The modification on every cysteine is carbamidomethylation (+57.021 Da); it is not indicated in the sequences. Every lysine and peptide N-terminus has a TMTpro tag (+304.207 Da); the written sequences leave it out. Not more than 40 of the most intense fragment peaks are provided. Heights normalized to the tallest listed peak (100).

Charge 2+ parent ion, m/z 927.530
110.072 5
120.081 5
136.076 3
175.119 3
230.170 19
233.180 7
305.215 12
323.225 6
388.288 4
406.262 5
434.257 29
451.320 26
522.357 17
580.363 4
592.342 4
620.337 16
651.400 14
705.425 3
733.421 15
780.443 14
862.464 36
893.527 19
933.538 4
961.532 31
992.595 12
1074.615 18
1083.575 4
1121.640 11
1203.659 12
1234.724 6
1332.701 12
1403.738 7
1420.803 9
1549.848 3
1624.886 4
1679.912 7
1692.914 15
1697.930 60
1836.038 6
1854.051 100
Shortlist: {"EWLEVLEEAK": "secure, 99%"}
Modified residues: only the fixed ones
Elemental formula: C73[13C]14H138N14[15N]4O25
Share of listed intensity explained: 74%
Bonds covered: 9 of 9
Species: Python bivittatus
Annotation: [(305.215, "tag ion"), (406.262, "a1+"), (434.257, "b1+"), (451.320, "y1+"), (522.357, "y2+"), (592.342, "a2+"), (620.337, "b2+"), (651.400, "y3+"), (705.425, "a3+"), (733.421, "b3+"), (780.443, "y4+"), (862.464, "b4+"), (893.527, "y5+"), (933.538, "a5+"), (961.532, "b5+"), (992.595, "y6+"), (1074.615, "b6+"), (1121.640, "y7+"), (1203.659, "b7+"), (1234.724, "y8+"), (1332.701, "b8+"), (1403.738, "b9+"), (1420.803, "y9+"), (1854.051, "precursor+")]

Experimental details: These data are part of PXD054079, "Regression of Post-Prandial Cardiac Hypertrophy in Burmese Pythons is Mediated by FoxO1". Sample source (organism): Python bivittatus. Sample details: material: heart ventricle tissue; mixed: pooled feeding timepoints (TMT multiplex). Cleavage enzyme: trypsin. Data were collected on Q Exactive HF-X. Multiply charged fragments may be listed at their singly charged m/z, since the data were charge-deconvoluted.